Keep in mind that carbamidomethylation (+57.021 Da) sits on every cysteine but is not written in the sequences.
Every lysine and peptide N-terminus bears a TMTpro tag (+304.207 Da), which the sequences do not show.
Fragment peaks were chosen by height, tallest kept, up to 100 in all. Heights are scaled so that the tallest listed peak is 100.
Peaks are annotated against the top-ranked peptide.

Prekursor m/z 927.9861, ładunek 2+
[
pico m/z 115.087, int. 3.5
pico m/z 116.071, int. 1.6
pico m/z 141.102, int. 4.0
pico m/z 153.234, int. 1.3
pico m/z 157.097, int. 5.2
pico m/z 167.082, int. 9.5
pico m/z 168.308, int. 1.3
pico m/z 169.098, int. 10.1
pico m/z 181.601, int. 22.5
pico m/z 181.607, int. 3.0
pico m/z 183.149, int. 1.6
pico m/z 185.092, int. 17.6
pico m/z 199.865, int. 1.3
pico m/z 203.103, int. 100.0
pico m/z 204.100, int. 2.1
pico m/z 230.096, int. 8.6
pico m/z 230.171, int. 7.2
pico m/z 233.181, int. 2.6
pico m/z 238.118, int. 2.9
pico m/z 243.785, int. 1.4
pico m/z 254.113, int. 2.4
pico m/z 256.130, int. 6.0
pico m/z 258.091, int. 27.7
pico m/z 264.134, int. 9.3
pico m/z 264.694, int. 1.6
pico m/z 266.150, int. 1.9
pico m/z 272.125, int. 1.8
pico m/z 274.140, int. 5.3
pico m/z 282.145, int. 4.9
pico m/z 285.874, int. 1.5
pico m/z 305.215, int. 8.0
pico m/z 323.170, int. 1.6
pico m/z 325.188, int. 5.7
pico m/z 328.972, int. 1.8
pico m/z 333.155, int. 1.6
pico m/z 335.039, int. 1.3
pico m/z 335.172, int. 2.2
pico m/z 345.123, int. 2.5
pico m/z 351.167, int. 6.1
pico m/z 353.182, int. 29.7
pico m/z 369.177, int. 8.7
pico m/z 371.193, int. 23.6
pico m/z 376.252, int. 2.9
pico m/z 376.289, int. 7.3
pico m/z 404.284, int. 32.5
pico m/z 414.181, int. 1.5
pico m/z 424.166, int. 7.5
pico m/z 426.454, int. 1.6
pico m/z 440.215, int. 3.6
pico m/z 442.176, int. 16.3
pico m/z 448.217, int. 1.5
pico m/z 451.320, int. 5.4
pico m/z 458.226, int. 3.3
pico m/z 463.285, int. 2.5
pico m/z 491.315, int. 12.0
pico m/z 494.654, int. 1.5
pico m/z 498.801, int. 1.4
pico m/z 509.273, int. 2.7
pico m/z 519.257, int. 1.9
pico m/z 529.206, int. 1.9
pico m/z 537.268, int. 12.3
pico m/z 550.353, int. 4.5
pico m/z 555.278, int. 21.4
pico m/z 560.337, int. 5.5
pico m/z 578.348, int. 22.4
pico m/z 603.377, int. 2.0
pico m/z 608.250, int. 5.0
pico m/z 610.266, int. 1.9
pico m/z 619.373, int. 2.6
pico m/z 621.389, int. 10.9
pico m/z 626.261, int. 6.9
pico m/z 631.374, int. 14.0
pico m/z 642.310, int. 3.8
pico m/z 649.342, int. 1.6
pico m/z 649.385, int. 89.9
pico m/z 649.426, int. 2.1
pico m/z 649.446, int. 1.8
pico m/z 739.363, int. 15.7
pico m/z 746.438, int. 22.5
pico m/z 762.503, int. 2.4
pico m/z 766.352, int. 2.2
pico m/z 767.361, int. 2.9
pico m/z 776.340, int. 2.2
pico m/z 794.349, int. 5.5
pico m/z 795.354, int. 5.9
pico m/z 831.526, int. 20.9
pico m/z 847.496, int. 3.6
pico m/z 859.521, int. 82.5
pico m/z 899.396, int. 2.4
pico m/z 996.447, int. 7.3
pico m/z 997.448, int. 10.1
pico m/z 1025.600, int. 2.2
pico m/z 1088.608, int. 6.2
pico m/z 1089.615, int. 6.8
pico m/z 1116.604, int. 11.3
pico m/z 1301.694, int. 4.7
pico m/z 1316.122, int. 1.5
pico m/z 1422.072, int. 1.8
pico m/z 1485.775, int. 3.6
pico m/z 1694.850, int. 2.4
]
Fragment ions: 203.10 y2 +PS, 274.14 y3 +A, 371.19 y4 +P, 458.23 y5 +S, 555.28 y6 +P, 642.31 y7 +S, 739.36 y8 +P, 899.40 y9 +C, 996.45 y10 +P, 404.28 b1 +V, 491.32 b2 +S, 578.35 b3 +S, 649.39 b4 +A, 746.44 b5 +P, 859.52 b6 +I, 1116.60 b8 +PC, 185.09 y2-H2O, 256.13 y3-H2O, 353.18 y4-H2O, 440.22 y5-H2O, 537.27 y6-H2O, 560.34 b3-H2O, 631.37 b4-H2O, 376.29 a1, 550.35 a3, 621.39 a4, 831.53 a6, 1088.61 a8, 141.10 internal AP-CO, 169.10 internal AP, 230.10 internal PC-CO, 254.11 internal SPS-H2O, 258.09 internal PC, 264.13 internal PSP-H2O, 266.15 internal PAP, 272.13 internal SPS, 282.15 internal PSP, 345.12 internal CPS, 369.18 internal PSPS, 442.18 internal PCPS, 626.26 internal PCPSPS, 305.22 tag ion, 1089.62 a8 isotope
Likeliest peptide: VSSAPIPCPSPSPAPS (confident, 99%)
Modifications: only the fixed ones
Intensity explained: 79%
Cleavages seen: 14 of 15
Protein's organism: Mus musculus
Observed mass: 1853.958 Da
Cleavage: one end was not made by the enzyme
Residues whose order the peaks leave open: P15-S16

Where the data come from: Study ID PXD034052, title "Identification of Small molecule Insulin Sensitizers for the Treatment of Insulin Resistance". This sample is of Mus musculus origin. Sample conditions: multiplex: pooled TMTpro-16plex channels of mixed experimental conditions. Digestion protease: trypsin. Instrument: Orbitrap Eclipse, HCD.